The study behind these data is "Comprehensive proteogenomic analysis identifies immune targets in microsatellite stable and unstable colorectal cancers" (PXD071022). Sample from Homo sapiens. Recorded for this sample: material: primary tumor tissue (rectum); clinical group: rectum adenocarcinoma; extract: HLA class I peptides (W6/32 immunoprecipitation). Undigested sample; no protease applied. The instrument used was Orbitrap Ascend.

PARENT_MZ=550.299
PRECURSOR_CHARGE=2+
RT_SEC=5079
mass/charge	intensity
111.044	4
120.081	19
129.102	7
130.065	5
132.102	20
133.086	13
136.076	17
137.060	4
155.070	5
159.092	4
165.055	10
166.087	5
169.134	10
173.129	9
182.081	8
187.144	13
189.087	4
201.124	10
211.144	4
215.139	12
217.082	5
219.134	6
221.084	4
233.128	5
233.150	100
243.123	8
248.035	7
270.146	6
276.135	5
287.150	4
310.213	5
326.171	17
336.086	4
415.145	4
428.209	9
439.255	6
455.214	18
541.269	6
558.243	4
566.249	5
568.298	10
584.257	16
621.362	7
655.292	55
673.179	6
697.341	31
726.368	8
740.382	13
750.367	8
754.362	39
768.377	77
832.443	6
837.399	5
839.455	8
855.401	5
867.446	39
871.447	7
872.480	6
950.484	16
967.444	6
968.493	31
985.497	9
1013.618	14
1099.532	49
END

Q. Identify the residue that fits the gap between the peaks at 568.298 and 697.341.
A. The gap comes to 129.043. The residue that fits is glutamate (E), residue mass 129.043.

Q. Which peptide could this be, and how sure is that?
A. LPVEEEAVTL 0.99

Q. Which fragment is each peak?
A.
132.102 → y(1)
173.129 → int. VT-CO
201.124 → int. VT
211.144 → b(2)
215.139 → y(2)-H2O
233.150 → y(2)
310.213 → b(3)
326.171 → int. PVE
439.255 → b(4)
455.214 → int. PVEE
568.298 → b(5)
584.257 → int. PVEEE
655.292 → int. PVEEEA
697.341 → b(6)
740.382 → a(7)
750.367 → b(7)-H2O
768.377 → b(7)
839.455 → a(8)
867.446 → b(8)
871.447 → y(8)-H2O
950.484 → b(9)-H2O
968.493 → b(9)

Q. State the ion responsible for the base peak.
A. m/z 233.150 = y(2); the last 2 residues (TL), charge 1+.

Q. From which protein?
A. 182 kDa tankyrase-1-binding protein (TNKS1BP1, Q9C0C2), residues 644 to 653.

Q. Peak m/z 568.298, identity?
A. At m/z 568.298 the ion is b(5), which denotes the first 5 residues (LPVEE), charge 1+.